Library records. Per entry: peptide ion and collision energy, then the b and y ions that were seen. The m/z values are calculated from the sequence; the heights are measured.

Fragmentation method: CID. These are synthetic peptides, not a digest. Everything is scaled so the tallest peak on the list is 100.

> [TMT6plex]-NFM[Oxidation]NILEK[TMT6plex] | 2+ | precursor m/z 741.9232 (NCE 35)
1139.633 20 [y7]
1107.571 51 [b7]
992.565 18 [y6]
978.528 29 [b6]
865.444 36 [b5]
845.529 49 [y5]
752.360 18 [b4]
731.486 13 [y4]
638.317 13 [b3]
618.402 91 [y3]
505.318 62 [y2]
491.282 49 [b2]
376.276 100 [y1]
344.213 51 [b1]

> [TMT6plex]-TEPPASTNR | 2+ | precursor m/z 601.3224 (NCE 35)
1027.526 10 [b8]
913.483 3 [b7]
871.427 9 [y8]
812.435 6 [b6]
742.384 100 [y7]
725.403 17 [b5]
645.331 4 [y6]
557.313 8 [b3]
548.279 6 [y5]
477.242 2 [y4]
460.260 73 [b2]
390.210 1 [y3]
371.696 3 [y7(2+)]
331.218 13 [b1]
175.119 3 [y1]

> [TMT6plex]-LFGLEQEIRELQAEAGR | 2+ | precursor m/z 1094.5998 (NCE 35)
1957.059 7 [b15]
1886.022 87 [b14]
1845.945 4 [y16]
1756.979 13 [b13]
1698.877 7 [y15]
1685.942 20 [b12]
1557.884 16 [b11]
1528.771 7 [y13]
1444.800 44 [b10]
1399.729 38 [y12]
1315.757 22 [b9]
1271.670 9 [y11]
1159.656 24 [b8]
1142.628 53 [y10]
1046.572 100 [b7]
1029.544 16 [y9]
1007.544 82 [b16(2+)]
979.033 47 [b15(2+)]
943.515 47 [b14(2+)]
923.476 29 [y16(2+)]
917.529 31 [b6]
878.993 18 [b13(2+)]
873.442 38 [y8]
849.942 22 [y15(2+)]
843.475 27 [b12(2+)]
821.431 11 [y14(2+)]
789.471 82 [b5]
779.446 9 [b11(2+)]
764.889 7 [y13(2+)]
744.400 62 [y7]
722.904 4 [b10(2+)]
700.368 27 [y12(2+)]
660.428 31 [b4]
658.382 7 [b9(2+)]
636.339 2 [y11(2+)]
631.316 11 [y6]
571.817 9 [y10(2+)]
547.344 24 [b3]
503.257 11 [y5]
490.323 22 [b2]
432.220 2 [y4]
343.254 16 [b1]

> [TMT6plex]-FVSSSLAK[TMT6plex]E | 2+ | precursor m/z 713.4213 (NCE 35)
1049.604 50 [y8]
950.536 68 [y7]
921.524 20 [b7]
863.504 23 [y6]
850.487 16 [b6]
776.472 20 [y5]
737.403 15 [b5]
689.440 18 [y4]
650.371 16 [b4]
639.895 100 [b8(2+)]
576.355 28 [y3]
563.339 17 [b3]
525.306 1 [y8(2+)]
505.318 19 [y2]
476.307 35 [b2]
475.771 10 [y7(2+)]
432.255 1 [y6(2+)]
377.239 41 [b1]

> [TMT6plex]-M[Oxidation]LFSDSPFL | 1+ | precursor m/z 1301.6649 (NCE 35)
1170.570 32 [b8]
1023.502 3 [b7]
926.449 64 [b6]
925.467 4 [y8]
839.417 100 [b5]
812.383 2 [y7]
724.390 7 [b4]
637.358 13 [b3]
490.290 5 [b2]
377.206 2 [b1]

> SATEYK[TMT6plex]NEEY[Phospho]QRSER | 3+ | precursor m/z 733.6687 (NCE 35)
1524.646 6 [b10]
1290.511 20 [y9]
1281.616 18 [b9]
1176.468 8 [y8]
1152.573 20 [b8]
1047.426 35 [y7]
1023.531 47 [b7]
1020.965 41 [y13(2+)]
1012.944 98 [b14(2+)]
970.441 8 [y12(2+)]
948.422 20 [b13(2+)]
918.383 33 [y6]
909.488 31 [b6]
905.920 47 [y11(2+)]
904.906 24 [b12(2+)]
826.856 6 [b11(2+)]
824.388 35 [y10(2+)]
675.353 100 [y5]
645.759 53 [y9(2+)]
641.312 53 [b9(2+)]
588.738 29 [y8(2+)]
576.790 61 [b8(2+)]
552.230 12 [b5]
547.295 16 [y4]
524.216 33 [y7(2+)]
512.269 4 [b7(2+)]
459.695 33 [y6(2+)]
455.248 10 [b6(2+)]
391.194 35 [y3]
389.167 4 [b4]
338.180 14 [y5(2+)]
304.162 6 [y2]
274.151 10 [y4(2+)]
260.124 6 [b3]

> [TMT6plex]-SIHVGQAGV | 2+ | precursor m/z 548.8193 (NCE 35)
851.494 2 [b6]
723.435 11 [b5]
667.352 11 [y7]
666.414 27 [b4]
567.345 36 [b3]
530.293 9 [y6]
490.280 75 [b8(2+)]
461.769 95 [b7(2+)]
431.225 6 [y5]
430.286 8 [b2]
426.250 100 [b6(2+)]
374.203 2 [y4]
362.221 10 [b5(2+)]
334.180 6 [y7(2+)]
317.202 2 [b1]
246.145 2 [y3]

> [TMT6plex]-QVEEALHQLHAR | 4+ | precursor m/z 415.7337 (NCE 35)
786.419 5 [b5]
761.417 1 [y6]
715.382 10 [b4]
639.356 2 [b9(2+)]
624.358 7 [y5]
602.315 21 [y10(2+)]
586.340 26 [b3]
582.814 3 [b8(2+)]
537.794 100 [y9(2+)]
496.299 7 [y4]
473.272 61 [y8(2+)]
472.260 5 [b10(3+)]
457.297 80 [b2]
437.754 33 [y7(2+)]
434.902 4 [y11(3+)]
401.879 11 [y10(3+)]
383.215 8 [y3]
381.212 39 [y6(2+)]
358.865 19 [y9(3+)]
358.229 53 [b1]
315.851 19 [y8(3+)]
312.682 5 [y5(2+)]
292.172 6 [y7(3+)]
254.477 3 [y6(3+)]
248.653 3 [y4(2+)]
246.156 5 [y2]
192.111 1 [y3(2+)]
175.119 6 [y1]
166.105 2 [y4(3+)]

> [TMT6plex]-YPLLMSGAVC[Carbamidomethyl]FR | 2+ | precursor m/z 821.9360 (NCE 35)
1468.753 2 [b11]
1321.685 3 [b10]
1250.638 100 [y11]
1161.654 8 [b9]
1153.586 5 [y10]
1062.586 6 [b8]
1040.502 11 [y9]
991.548 2 [b7]
934.527 3 [b6]
927.418 15 [y8]
847.495 6 [b5]
796.377 14 [y7]
716.454 14 [b4]
709.345 6 [y6]
652.324 2 [y5]
625.823 1 [y11(2+)]
603.370 8 [b3]
581.286 1 [y4]
490.286 3 [b2]
482.218 2 [y3]
393.234 34 [b1]
322.187 1 [y2]

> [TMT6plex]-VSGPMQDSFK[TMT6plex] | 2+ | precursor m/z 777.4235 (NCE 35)
1225.608 51 [y9]
1178.571 8 [b9]
1138.576 23 [y8]
1081.555 19 [y7]
1031.503 6 [b8]
984.502 3 [y6]
944.471 90 [b7]
853.462 8 [y5]
829.444 11 [b6]
725.403 16 [y4]
701.385 6 [b5]
610.376 100 [y3]
570.345 2 [b4]
541.281 2 [y7(2+)]
523.344 9 [y2]
473.292 13 [b3]
416.271 17 [b2]
376.276 17 [y1]
329.239 19 [b1]

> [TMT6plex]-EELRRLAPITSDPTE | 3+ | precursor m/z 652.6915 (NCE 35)
805.957 100 [b12(2+)]
757.441 4 [b4]
734.910 12 [y13(2+)]
597.861 2 [b8(2+)]
513.817 6 [b6(2+)]
488.255 12 [b2]
346.161 10 [y3]